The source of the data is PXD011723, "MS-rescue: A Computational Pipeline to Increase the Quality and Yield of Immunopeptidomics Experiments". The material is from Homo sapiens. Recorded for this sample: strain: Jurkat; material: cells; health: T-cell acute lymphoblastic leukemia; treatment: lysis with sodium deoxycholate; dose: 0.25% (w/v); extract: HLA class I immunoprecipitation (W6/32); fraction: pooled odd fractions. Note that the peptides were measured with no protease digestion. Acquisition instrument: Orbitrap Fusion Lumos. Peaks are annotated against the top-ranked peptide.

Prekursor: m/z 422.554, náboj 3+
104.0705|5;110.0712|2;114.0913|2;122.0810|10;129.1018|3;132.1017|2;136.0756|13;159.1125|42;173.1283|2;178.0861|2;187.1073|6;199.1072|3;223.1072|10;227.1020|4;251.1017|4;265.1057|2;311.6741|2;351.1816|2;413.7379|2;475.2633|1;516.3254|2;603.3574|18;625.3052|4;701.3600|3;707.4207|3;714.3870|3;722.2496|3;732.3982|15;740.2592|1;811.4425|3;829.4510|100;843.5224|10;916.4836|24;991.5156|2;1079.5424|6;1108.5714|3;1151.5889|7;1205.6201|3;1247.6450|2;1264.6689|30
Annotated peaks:
mz,ion
516.3254,y4
603.3574,y5 +S
732.3982,y6 +E
829.4510,y7 +P
916.4836,y8 +S
1079.5424,y9 +Y
187.1073,b2 +SV
129.1018,y1-H2O
714.3870,y6-H2O
811.4425,y7-H2O
159.1125,a2
199.1072,int. PE-CO
223.1072,int. YS-CO
227.1020,int. PE
251.1017,int. YS
136.0756,immonium Y
Likeliest peptide: SVYSPESNVRK
Match confidence: confident
Monoisotopic mass: 1264.6412 Da
Bond coverage: 6 of 10
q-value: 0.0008
Protein match: Inositol hexakisphosphate and diphosphoinositol-pentakisphosphate kinase 2 (PPIP5K2, O43314)
Neutral mass: 1264.640 Da